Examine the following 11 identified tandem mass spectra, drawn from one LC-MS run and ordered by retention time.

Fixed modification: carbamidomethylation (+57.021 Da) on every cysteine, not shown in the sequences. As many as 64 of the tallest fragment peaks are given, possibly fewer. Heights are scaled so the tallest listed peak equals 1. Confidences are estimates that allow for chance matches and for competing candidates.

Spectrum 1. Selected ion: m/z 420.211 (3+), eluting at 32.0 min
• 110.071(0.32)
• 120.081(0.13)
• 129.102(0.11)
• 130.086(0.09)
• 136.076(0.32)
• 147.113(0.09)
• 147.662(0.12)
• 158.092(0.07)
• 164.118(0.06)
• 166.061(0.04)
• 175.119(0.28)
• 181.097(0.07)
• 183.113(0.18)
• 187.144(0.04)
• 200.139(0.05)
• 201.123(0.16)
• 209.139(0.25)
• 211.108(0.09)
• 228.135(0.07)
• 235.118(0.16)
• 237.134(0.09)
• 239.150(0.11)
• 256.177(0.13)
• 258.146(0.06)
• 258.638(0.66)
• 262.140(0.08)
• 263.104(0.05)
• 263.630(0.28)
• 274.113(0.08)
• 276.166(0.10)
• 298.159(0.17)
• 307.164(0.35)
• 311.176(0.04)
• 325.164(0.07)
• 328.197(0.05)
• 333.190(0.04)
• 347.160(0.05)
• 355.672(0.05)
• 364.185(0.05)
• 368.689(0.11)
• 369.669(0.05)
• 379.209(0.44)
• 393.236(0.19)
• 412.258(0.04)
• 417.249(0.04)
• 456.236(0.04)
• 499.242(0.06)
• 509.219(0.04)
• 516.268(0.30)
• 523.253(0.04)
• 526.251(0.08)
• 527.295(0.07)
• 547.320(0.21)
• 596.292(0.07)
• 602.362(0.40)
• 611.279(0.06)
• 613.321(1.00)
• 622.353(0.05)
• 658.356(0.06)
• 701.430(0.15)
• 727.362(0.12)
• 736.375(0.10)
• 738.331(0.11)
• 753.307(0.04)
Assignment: VRHIDDFNDK
How sure: high, 99%
Mods: none
Elemental formula: C54H83N17O18
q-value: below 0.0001
Taxon: Mycobacterium tuberculosis
Measured neutral mass: 1257.611 Da
Marked peaks: {"110.071": "imm. H", "393.236": "b3", "256.177": "b2", "120.081": "b2-NH3^2+", "129.102": "y1-H2O", "368.689": "b6^2+", "239.150": "b2-NH3", "736.375": "b6", "130.086": "y1-NH3", "147.113": "y1", "262.140": "y2", "499.242": "b8^2+", "311.176": "b5^2+", "523.253": "y4", "753.307": "y6"}
Looks chimeric with: INPHGFR (2+), giving y1 175.119, b2 228.135, y3 379.209, y4 516.268, y5 613.321, y6 727.362

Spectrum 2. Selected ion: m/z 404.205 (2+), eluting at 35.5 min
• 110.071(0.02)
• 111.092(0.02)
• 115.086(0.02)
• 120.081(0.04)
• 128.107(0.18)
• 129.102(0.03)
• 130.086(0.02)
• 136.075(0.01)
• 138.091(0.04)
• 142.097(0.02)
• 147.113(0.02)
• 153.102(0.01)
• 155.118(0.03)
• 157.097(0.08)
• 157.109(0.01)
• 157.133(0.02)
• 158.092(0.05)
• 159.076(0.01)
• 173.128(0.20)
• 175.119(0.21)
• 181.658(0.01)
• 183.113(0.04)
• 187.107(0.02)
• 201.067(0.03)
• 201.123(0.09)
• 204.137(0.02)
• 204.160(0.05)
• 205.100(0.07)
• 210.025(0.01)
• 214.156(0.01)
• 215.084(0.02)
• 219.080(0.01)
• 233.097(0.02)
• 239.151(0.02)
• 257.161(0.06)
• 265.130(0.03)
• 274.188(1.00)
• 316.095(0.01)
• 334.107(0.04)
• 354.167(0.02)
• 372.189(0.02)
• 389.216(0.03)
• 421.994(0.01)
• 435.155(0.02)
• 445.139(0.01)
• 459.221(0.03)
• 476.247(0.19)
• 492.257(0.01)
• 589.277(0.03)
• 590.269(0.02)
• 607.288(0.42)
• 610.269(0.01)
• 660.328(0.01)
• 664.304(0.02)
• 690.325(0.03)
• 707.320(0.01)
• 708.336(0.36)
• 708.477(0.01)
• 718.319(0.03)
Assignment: VTMSDVR
How sure: high, 99%
Mods: none
Elemental formula: C32H58N10O12S
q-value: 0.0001
Taxon: Mycobacterium tuberculosis
Measured neutral mass: 806.395 Da
Marked peaks: {"274.188": "y2", "607.288": "y5", "708.336": "y6", "175.119": "y1", "173.128": "a2", "476.247": "y4", "201.123": "b2", "205.100": "internal-TM-CO", "257.161": "y2-NH3", "158.092": "y1-NH3", "334.107": "internal-MSD", "183.113": "b2-H2O", "389.216": "y3", "459.221": "y4-NH3", "589.277": "y5-H2O", "690.325": "y6-H2O", "233.097": "internal-TM", "215.084": "internal-TM-H2O", "372.189": "y3-NH3", "435.155": "internal-TMSD", "316.095": "internal-MSD-H2O", "157.109": "y1-H2O", "219.080": "internal-MS"}

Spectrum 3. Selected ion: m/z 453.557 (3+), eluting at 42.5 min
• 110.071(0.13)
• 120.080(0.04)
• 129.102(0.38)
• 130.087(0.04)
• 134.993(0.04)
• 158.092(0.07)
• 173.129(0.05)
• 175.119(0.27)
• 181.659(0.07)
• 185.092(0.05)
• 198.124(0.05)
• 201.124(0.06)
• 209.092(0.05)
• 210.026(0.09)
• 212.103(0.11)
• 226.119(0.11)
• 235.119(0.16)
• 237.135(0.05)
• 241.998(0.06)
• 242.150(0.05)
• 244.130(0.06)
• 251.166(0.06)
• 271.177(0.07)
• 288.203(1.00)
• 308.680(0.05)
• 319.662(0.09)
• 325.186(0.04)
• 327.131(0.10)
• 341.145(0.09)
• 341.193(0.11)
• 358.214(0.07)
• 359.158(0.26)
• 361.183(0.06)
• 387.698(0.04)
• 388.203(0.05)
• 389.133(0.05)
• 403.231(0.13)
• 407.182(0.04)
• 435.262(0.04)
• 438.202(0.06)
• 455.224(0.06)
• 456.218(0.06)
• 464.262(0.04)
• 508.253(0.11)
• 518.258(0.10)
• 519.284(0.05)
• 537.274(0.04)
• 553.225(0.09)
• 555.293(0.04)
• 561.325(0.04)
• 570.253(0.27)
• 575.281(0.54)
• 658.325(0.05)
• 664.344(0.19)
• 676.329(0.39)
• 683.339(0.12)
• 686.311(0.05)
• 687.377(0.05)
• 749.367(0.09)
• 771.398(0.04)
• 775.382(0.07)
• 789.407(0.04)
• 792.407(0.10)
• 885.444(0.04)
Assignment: DKDPNLTGDDIR
How sure: high, 99%
Mods: none
Elemental formula: C55H91N17O23
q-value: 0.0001
Taxon: Mycobacterium tuberculosis
Measured neutral mass: 1357.649 Da
Marked peaks: {"288.203": "y2", "575.281": "y5", "676.329": "y6", "570.253": "b5", "175.119": "y1", "359.158": "b3", "403.231": "y3", "683.339": "b6", "226.119": "b2-H2O", "212.103": "internal-PN", "518.258": "y4", "327.131": "internal-DPN", "341.145": "b3-H2O", "553.225": "b5-NH3", "271.177": "y2-NH3", "158.092": "y1-NH3", "244.130": "b2", "455.224": "internal-KDPN", "438.202": "b4-H2O", "658.325": "y6-H2O", "389.133": "internal-TGDD", "789.407": "y7", "885.444": "y8-H2O", "771.398": "y7-H2O", "325.186": "internal-PNL"}
Looks chimeric with: TKPHVNIGTIGHVDHGK (4+), giving y3 341.193, y4 456.218, b4 464.262, y5 555.293, y7 749.367

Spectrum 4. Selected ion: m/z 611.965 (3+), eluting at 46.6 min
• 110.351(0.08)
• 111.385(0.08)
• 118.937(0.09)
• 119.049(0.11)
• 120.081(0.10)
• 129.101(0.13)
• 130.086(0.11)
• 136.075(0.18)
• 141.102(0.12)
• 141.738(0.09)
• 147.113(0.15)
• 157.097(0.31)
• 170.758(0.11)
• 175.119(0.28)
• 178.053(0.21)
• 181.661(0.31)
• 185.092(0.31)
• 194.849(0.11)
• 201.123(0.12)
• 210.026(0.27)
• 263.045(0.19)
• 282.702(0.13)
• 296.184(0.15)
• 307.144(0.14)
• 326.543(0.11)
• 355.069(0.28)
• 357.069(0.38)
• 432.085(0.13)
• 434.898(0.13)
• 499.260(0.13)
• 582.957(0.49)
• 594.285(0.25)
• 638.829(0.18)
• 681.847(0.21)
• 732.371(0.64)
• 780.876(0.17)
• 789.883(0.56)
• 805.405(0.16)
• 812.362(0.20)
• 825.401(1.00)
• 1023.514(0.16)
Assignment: SPADTSPRPLPSGTYCK
How sure: fairly high, 90%
Mods: only the fixed ones
Elemental formula: C78H124N22O27S
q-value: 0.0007
Taxon: Mycobacterium tuberculosis
Measured neutral mass: 1832.873 Da
Marked peaks: {"825.401": "y15^2+", "732.371": "y13^2+", "789.883": "y14^2+", "582.957": "y16^3+", "185.092": "b2", "157.097": "a2", "681.847": "y12^2+", "812.362": "y7", "136.075": "imm. Y", "780.876": "y14-H2O^2+", "147.113": "y1", "307.144": "y2", "129.101": "y1-H2O", "130.086": "y1-NH3"}

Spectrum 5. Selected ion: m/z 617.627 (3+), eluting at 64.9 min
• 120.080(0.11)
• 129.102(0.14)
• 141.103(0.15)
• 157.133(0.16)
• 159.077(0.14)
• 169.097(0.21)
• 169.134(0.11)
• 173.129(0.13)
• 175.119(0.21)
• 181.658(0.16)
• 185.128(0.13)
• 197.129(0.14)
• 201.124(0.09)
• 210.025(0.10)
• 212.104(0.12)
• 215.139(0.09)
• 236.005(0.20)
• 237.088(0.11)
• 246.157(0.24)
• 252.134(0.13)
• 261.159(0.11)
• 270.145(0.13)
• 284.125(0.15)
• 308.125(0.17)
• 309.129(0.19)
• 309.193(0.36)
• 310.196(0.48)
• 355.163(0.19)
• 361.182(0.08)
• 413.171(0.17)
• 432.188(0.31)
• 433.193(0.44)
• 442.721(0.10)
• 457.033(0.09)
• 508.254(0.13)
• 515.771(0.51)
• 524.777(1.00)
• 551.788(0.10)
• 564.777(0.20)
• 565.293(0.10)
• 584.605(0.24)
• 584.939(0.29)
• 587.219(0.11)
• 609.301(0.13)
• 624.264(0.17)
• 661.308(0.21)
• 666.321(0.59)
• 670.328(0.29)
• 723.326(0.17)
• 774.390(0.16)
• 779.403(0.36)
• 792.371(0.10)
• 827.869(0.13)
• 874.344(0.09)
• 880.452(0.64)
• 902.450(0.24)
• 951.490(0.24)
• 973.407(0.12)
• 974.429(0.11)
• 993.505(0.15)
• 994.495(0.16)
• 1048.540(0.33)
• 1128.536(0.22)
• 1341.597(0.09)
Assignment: VPADEPNPEQIYHDAR
How sure: high, 99%
Mods: none
Elemental formula: C80H119N23O28
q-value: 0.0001
Taxon: Mycobacterium tuberculosis
Measured neutral mass: 1849.859 Da
Marked peaks: {"670.328": "y11^2+", "584.939": "y15^3+ iso1", "584.605": "y15^3+", "902.450": "y7", "246.157": "y2", "1128.536": "y9", "661.308": "y5", "175.119": "y1", "564.777": "y9^2+", "723.326": "b7", "774.390": "y6", "197.129": "b2", "827.869": "y14^2+", "169.134": "a2", "442.721": "y7-H2O^2+", "792.371": "y13^2+", "361.182": "y3"}

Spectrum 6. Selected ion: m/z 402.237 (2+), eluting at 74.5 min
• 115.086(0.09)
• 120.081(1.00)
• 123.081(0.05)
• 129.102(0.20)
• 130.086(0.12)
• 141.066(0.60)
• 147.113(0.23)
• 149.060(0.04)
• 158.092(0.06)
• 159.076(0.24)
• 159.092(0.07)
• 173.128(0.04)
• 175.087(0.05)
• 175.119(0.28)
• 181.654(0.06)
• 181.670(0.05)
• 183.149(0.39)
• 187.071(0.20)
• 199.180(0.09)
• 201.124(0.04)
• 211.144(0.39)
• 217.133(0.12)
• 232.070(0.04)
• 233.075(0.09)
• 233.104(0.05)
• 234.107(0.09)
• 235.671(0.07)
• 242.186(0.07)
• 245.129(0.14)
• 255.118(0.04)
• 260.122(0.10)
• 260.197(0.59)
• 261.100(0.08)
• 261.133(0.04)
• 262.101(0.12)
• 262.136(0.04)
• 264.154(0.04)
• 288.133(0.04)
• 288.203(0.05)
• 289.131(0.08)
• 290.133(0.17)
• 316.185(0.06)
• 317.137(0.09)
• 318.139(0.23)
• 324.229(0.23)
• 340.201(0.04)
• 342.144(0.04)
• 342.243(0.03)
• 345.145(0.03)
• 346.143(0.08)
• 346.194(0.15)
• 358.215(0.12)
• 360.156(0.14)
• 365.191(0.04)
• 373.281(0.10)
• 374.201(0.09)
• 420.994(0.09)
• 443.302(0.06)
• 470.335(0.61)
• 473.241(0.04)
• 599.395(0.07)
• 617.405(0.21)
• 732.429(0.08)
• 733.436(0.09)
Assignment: ADFPILK
How sure: high, 99%
Mods: none
Elemental formula: C39H62N8O10
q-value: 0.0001
Taxon: Mycobacterium tuberculosis
Measured neutral mass: 802.459 Da
Marked peaks: {"120.081": "imm. F", "470.335": "y4", "260.197": "y2", "159.076": "a2", "147.113": "y1", "324.229": "internal-PIL", "617.405": "y5", "129.102": "y1-H2O", "187.071": "b2", "360.156": "internal-DFP", "358.215": "internal-FPI", "130.086": "y1-NH3", "373.281": "y3", "732.429": "y6", "242.186": "y2-H2O", "235.671": "y4^2+", "473.241": "internal-DFPI"}

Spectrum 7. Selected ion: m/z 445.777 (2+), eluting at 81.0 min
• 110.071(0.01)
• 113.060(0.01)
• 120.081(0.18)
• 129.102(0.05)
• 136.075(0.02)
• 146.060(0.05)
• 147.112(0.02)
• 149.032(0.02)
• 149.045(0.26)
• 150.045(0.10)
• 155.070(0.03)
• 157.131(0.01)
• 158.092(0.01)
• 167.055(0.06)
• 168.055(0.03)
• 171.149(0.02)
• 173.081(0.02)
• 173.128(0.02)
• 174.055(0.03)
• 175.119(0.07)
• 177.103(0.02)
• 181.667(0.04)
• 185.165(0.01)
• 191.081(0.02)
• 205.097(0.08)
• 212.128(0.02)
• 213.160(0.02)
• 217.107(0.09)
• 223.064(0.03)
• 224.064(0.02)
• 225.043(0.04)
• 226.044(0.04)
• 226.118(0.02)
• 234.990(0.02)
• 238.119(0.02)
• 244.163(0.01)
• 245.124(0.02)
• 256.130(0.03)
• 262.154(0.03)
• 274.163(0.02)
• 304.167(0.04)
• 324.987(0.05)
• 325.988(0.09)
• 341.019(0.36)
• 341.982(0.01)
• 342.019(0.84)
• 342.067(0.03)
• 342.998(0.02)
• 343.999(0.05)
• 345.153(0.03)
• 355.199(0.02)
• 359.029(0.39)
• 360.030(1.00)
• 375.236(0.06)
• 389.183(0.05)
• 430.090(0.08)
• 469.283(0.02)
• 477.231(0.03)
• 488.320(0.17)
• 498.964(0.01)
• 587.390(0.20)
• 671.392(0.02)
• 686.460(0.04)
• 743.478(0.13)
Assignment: FGVVLISR
How sure: high, 99%
Mods: none
Elemental formula: C42H71N11O10
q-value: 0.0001
Taxon: Mycobacterium tuberculosis
Measured neutral mass: 889.539 Da
Marked peaks: {"587.390": "y5", "120.081": "imm. F", "488.320": "y4", "743.478": "y7", "205.097": "b2", "175.119": "y1", "375.236": "y3", "304.167": "b3", "686.460": "y6", "262.154": "y2", "177.103": "a2", "245.124": "y2-NH3", "158.092": "y1-NH3"}

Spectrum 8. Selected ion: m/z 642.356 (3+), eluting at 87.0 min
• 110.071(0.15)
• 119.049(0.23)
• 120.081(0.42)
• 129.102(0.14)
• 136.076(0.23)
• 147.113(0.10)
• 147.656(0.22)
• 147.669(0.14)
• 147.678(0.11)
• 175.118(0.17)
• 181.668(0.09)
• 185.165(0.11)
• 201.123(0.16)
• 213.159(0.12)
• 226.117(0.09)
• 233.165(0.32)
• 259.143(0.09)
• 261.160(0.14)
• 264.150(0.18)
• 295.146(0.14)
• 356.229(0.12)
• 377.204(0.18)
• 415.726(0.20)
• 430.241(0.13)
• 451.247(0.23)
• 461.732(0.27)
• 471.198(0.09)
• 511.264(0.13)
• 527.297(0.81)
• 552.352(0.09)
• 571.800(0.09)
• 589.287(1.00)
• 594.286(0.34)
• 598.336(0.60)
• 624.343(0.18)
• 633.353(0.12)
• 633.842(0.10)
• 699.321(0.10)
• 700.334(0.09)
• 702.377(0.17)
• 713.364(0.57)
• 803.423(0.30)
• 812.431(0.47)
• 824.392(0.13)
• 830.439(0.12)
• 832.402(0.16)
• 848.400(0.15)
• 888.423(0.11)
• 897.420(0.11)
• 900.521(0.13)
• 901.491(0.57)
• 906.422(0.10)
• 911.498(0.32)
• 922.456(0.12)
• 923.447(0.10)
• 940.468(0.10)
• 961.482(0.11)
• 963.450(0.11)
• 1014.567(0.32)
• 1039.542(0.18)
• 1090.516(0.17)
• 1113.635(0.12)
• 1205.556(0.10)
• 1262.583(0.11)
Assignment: NKLPVYDAIVVDAPPTGR
How sure: high, 99%
Mods: none
Elemental formula: C87H141N23O26
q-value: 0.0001
Taxon: Mycobacterium tuberculosis
Measured neutral mass: 1924.046 Da
Marked peaks: {"527.297": "y5", "598.336": "y6", "713.364": "y7", "901.491": "b8", "812.431": "y8", "1014.567": "b9", "911.498": "y9", "451.247": "b8^2+", "136.076": "imm. Y", "415.726": "b7^2+", "264.150": "y5^2+", "175.118": "y1", "430.241": "y4", "1113.635": "b10", "213.159": "internal-IV", "830.439": "b7", "356.229": "b3", "185.165": "internal-IV-CO", "226.117": "b2-NH3", "552.352": "b5"}

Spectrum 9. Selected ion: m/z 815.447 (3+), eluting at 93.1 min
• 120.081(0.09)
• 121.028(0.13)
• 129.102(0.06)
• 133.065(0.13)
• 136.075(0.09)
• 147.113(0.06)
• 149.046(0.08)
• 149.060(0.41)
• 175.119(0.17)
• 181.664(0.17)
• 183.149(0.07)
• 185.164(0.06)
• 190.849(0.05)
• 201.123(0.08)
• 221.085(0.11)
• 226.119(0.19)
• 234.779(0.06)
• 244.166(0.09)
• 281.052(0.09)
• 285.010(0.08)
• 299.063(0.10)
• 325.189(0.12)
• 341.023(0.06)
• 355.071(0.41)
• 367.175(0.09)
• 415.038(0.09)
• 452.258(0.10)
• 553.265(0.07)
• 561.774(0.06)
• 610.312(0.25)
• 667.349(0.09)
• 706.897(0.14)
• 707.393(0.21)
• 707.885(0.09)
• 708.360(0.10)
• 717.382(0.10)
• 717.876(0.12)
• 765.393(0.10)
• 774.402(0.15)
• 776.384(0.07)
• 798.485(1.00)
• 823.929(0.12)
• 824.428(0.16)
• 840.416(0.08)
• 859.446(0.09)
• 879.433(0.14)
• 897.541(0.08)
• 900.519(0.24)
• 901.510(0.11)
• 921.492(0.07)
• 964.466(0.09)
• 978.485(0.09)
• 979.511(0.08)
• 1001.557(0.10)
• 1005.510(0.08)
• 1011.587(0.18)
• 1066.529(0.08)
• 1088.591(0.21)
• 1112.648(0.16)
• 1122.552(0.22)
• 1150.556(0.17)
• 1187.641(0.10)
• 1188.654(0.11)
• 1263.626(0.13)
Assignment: VHREELDVSGPITNVPALVGVSR
How sure: fairly high, 90%
Mods: none
Elemental formula: C106H178N32O34
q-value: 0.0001
Taxon: Mycobacterium tuberculosis
Measured neutral mass: 2443.319 Da
Marked peaks: {"798.485": "y8", "610.312": "b11^2+", "1122.552": "b10", "1011.587": "y10", "175.119": "y1", "824.428": "b15^2+ iso1", "1112.648": "y11", "774.402": "b14^2+", "879.433": "b7", "823.929": "b15^2+", "765.393": "b14-H2O^2+", "708.360": "b13-H2O^2+", "717.382": "b13^2+", "978.485": "b8", "897.541": "y9", "553.265": "b10-NH3^2+", "561.774": "b10^2+"}

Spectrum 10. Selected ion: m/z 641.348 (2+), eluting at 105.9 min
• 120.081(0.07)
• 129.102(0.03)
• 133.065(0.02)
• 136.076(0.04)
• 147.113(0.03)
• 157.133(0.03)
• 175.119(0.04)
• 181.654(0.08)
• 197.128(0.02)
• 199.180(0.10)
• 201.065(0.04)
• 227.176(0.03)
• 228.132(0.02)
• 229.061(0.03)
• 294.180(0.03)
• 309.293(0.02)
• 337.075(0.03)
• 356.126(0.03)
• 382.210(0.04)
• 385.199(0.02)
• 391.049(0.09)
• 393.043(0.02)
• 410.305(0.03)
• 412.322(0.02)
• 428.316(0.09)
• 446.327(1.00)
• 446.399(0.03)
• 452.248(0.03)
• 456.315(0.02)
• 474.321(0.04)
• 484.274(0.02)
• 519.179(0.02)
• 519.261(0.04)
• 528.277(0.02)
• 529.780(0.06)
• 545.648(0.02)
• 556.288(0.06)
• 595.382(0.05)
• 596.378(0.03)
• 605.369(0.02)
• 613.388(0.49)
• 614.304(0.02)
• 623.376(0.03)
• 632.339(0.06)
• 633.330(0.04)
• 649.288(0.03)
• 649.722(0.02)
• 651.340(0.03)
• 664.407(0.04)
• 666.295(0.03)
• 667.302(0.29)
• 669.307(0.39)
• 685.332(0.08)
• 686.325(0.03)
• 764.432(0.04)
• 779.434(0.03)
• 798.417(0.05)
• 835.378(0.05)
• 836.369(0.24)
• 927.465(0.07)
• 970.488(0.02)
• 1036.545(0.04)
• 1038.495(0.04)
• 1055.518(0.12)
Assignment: IIQELESFFR
How sure: high, 99%
Mods: none
Elemental formula: C60H92N14O17
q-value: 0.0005
Taxon: Mycobacterium tuberculosis
Measured neutral mass: 1280.681 Da
Marked peaks: {"1055.518": "y8", "199.180": "a2", "685.332": "y5", "120.081": "imm. F", "927.465": "y7", "632.339": "precursor-H2O^2+", "556.288": "y4", "798.417": "y6", "1038.495": "y8-NH3", "175.119": "y1", "519.261": "y8-H2O^2+", "227.176": "b2", "484.274": "b4"}

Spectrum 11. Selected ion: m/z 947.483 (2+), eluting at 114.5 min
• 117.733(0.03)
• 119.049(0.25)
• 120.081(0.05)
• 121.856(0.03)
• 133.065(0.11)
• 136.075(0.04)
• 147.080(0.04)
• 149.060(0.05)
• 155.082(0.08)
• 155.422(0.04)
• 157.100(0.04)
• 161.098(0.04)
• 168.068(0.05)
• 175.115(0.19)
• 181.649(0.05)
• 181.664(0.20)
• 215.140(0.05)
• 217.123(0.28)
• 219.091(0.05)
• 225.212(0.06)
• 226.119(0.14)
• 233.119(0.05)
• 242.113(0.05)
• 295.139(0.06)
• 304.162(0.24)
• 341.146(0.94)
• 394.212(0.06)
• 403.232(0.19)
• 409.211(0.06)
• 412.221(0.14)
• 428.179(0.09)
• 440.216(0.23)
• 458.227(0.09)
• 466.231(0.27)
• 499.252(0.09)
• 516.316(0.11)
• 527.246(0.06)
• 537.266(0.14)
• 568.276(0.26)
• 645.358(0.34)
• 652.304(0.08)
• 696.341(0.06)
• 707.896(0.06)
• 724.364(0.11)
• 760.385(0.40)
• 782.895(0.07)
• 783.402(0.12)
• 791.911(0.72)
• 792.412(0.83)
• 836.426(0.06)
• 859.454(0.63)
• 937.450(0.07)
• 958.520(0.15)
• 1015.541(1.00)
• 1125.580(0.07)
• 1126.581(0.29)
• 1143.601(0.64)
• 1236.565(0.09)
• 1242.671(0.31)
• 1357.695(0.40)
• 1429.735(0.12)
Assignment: (-17.03)-QLSPGADVQGVVDELVER
How sure: high, 99%
Mods: cyclisation to pyroglutamate on the N-terminus
Elemental formula: C81H132N22O30
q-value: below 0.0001
Taxon: Mycobacterium tuberculosis
Measured neutral mass: 1892.951 Da
Marked peaks: {"1015.541": "y9", "341.146": "internal-PGAD", "792.412": "y15^2+ iso1", "791.911": "y15^2+", "1143.601": "y10", "859.454": "y7", "1357.695": "y12", "760.385": "y6", "645.358": "y5", "1242.671": "y11", "1126.581": "y10-NH3", "466.231": "b5", "568.276": "internal-PGADVQ", "304.162": "y2", "440.216": "internal-PGADV", "403.232": "y3", "958.520": "y8", "226.119": "internal-PGA", "537.266": "b6", "783.402": "y15-NH3^2+", "516.316": "y4", "155.082": "internal-PG", "1125.580": "y10-H2O", "782.895": "y15-H2O^2+", "409.211": "b4", "242.113": "internal-SPG"}

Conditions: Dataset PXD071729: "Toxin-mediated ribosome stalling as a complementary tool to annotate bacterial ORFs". The origin of the sample is Mycobacterium tuberculosis H37Rv. Enzymatic digestion was performed using trypsin. Instrument = Orbitrap Eclipse.